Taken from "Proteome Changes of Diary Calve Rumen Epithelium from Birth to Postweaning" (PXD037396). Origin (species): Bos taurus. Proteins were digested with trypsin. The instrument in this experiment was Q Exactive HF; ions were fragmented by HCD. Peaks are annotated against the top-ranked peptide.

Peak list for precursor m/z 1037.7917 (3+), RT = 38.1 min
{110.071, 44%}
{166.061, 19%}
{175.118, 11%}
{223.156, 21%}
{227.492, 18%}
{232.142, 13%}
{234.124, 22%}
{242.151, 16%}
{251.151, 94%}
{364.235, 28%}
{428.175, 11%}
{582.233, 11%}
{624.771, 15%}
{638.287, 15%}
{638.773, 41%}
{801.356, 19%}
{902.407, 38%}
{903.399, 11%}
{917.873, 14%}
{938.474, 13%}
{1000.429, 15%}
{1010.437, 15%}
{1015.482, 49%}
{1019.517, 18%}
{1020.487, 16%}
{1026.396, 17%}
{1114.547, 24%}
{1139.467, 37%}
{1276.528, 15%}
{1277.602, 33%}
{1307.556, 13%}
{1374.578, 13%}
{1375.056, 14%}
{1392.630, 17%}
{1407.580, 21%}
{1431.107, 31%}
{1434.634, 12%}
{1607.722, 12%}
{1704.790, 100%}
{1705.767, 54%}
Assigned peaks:
175.118	y_1
232.142	y_2
638.287	y_5
801.356	y_6
902.407	y_7
1015.482	y_8
1114.547	y_9
1277.602	y_10
1392.630	y_11
1607.722	y_13
1704.790	y_14
1374.578	y_22^2
1431.107	y_23^2
251.151	b_2
364.235	b_3
1010.437	b_8
1139.467	b_9
1276.528	b_10
638.773	b_10^2
1407.580	b_11
917.873	b_15^2
223.156	a_2
428.175	internal PSQD
110.071	imm(H)
Likeliest peptide: LHLC(cam)NQDEEHMPSQDYVLTYNYEGR
Match confidence: 99%
Not ruled out: none in contention
Modifications: carbamidomethylation on C4
Elemental formula: C133H195N37O46S2
Theoretical neutral mass: 3110.3498 Da
Share of listed intensity explained: 71%
Bonds covered: 16 of 24
Protein match: Desmocollin-3 (DSC3, Q28060)
Location: 833-857
Measured neutral mass: 3110.353 Da